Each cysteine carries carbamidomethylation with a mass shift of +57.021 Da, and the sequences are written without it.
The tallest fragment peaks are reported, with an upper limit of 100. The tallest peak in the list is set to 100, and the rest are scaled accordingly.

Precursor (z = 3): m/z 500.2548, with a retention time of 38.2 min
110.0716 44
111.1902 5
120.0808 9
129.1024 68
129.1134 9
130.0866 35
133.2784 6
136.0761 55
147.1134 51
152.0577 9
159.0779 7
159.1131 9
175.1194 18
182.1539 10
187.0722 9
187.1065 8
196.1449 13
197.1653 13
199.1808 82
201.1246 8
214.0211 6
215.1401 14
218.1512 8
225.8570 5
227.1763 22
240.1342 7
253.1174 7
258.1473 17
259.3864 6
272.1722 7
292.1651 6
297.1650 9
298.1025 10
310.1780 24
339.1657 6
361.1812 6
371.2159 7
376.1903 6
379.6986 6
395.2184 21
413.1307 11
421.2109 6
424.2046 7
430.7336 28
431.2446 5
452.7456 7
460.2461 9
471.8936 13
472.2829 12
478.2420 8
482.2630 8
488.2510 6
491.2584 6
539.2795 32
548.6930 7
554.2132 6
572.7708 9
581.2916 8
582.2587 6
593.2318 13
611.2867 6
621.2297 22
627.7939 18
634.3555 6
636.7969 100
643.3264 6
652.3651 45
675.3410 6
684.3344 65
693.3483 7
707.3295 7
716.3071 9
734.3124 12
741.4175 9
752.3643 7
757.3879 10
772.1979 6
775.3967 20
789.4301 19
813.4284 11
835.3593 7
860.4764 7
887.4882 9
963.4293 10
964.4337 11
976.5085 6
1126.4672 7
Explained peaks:
- 147.1134: y1
- 310.1780: y2
- 539.2795: y4
- 652.3651: y5
- 789.4301: y6
- 395.2184: y6(2+)
- 860.4764: y7
- 430.7336: y7(2+)
- 488.2510: y8(2+)
- 581.2916: y10(2+)
- 636.7969: y11(2+)
- 693.3483: y12(2+)
- 227.1763: b2
- 424.2046: b8(2+)
- 129.1024: y1-H2O
- 130.0866: y1-NH3
- 292.1651: y2-H2O
- 421.2109: y3-NH3
- 634.3555: y5-H2O
- 572.7708: y10-NH3(2+)
- 627.7939: y11-H2O(2+)
- 684.3344: y12-H2O(2+)
- 199.1808: a2
- 159.0779: GE-CO internal
- 187.0722: GE internal
- 215.1401: LT internal
- 298.1025: E[Dehydrated]GE internal
- 413.1307: E[Dehydrated]GED internal
- 110.0716: imm. H
- 136.0761: imm. Y
What it could be:
  LLE[Dehydrated]GEDAHLTQYK, 65%
  LLEGE[Dehydrated]DAHLTQYK, 20%
Positional isomers that this scan does not fully resolve.
Taxon: Homo sapiens | Neutral mass: 1497.743 Da

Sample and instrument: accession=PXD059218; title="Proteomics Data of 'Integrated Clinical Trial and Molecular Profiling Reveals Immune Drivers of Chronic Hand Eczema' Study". The sample is from Homo sapiens. The sample: material: skin. Digestion: trypsin. The spectra come from Orbitrap Exploris 480, and fragmentation was by HCD.